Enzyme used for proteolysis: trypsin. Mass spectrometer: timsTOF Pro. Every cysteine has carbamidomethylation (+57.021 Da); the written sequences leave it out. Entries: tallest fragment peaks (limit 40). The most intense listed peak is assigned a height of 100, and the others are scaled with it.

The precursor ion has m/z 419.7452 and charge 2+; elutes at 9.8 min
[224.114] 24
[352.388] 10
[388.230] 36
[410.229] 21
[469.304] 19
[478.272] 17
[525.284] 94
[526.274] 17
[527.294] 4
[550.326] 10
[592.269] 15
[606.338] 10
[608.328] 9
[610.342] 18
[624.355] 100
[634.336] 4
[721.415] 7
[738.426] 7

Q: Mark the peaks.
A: 624.355 (y5+) | 525.284 (y4+) | 388.230 (y3+) | 550.326 (b5+)

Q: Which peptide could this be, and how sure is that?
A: {"TLVHVNR": "98%"}

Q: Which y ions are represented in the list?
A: y3, y4 and y5.

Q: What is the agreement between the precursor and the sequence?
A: The calculated value is m/z 419.7483, and the resulting error is -7.4 ppm.

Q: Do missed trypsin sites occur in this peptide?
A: None present.